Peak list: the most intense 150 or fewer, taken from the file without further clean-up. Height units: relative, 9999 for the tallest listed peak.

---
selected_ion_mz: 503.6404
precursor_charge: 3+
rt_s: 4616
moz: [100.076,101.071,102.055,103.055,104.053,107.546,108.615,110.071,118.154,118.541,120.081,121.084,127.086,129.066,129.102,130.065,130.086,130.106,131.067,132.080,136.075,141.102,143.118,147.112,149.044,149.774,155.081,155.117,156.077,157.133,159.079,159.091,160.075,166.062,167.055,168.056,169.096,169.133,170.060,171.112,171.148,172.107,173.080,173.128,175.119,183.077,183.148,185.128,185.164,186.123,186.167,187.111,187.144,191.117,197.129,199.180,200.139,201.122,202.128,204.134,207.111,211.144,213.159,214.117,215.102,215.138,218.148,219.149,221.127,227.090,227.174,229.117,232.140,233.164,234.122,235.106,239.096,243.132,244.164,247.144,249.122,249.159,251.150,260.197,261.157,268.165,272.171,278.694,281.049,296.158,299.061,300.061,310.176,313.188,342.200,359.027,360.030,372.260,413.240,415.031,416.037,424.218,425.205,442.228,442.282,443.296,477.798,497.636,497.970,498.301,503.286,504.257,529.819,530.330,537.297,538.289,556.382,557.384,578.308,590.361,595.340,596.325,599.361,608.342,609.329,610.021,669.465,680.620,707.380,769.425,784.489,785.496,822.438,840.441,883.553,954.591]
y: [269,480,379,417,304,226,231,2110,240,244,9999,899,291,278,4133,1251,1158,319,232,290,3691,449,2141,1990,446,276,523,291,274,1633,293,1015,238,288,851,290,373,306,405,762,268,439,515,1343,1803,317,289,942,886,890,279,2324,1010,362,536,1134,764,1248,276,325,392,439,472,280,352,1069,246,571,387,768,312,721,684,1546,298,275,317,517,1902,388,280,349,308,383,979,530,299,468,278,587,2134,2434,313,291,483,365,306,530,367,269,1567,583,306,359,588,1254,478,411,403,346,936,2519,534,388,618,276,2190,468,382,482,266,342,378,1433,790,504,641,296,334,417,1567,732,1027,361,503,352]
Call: QAIELAVDILAKPK (prob. 99%)
Mods: none; Monoisotopic mass: 1507.8974 Da; Precursor mass error: +1.3 ppm; Matched intensity: 28%; Observed mass: 1507.899 Da; Order taken from the database: Q1-I3
Fragment assignments:
101.071: a1
102.055: E immonium
129.102: y1-18
130.086: y1-17
130.106: y1-18 M+1
147.112: y1
172.107: a2
183.077: b2-17
244.164: y2
278.694: y5^2
296.158: b3-17
313.188: b3
342.200: int DIL
372.260: y3
413.240: int ELAV
424.218: b4-18
425.205: b4-17
442.228: b4
442.282: y8^2
443.296: y4
477.798: y9^2
497.636: precursor-18^3
497.970: precursor-18^3 M+1
498.301: precursor-18^3 M+2
537.297: b5-18
538.289: b5-17
556.382: y5
557.384: y5 M+1
608.342: b6-18
609.329: b6-17
669.465: y6
784.489: y7
785.496: y7 M+1
822.438: b8-18
840.441: b8
883.553: y8
954.591: y9

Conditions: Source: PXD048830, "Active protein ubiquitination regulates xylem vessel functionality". Sampled organism(s): Arabidopsis thaliana. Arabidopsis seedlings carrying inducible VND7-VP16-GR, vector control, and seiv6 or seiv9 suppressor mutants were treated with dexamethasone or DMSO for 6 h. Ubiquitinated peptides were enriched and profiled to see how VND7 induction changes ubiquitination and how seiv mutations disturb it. Recorded for this sample: material: seedling; treatment: dexamethasone (DEX); dose: 10 uM; time: 6 h; medium: Murashige and Skoog medium; extract: ubiquitin remnant (K-ε-GG) peptide immunoprecipitation. Peptides were produced with trypsin as the protease. Recorded with HCD fragmentation (instrument: Q Exactive Plus).